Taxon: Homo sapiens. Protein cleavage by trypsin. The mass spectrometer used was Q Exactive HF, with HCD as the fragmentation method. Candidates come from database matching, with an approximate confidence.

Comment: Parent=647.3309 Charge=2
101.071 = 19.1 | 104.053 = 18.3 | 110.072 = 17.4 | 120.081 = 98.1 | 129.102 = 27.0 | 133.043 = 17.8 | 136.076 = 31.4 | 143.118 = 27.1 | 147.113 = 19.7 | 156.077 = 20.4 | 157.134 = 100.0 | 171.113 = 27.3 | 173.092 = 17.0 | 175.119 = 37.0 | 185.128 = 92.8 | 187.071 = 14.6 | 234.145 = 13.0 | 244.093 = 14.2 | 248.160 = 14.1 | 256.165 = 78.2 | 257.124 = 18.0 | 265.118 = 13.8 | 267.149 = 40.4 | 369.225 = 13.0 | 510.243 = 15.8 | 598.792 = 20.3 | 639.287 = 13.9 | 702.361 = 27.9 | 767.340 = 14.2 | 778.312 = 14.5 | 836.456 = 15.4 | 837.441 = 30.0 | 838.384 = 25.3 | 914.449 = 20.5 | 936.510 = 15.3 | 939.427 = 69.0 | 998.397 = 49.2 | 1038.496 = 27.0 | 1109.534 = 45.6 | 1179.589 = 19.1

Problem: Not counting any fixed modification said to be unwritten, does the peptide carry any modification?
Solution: No modifications to list.

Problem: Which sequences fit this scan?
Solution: AIAVTAQEMMTK - very high, 99%

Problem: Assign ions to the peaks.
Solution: 101.071 -> Imm-Q, 104.053 -> Imm-M, 129.102 -> y1-H2O, 143.118 -> int. AV-CO, 147.113 -> y1, 157.134 -> a2, 171.113 -> int. AV, 173.092 -> int. TA, 185.128 -> b2, 248.160 -> y2, 256.165 -> b3, 510.243 -> y4, 639.287 -> y5, 767.340 -> y6, 838.384 -> y7, 939.427 -> y8, 1038.496 -> y9, 1109.534 -> y10

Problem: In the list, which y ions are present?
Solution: y1, y2, y4, y5, y6, y7, y8, y9 and y10.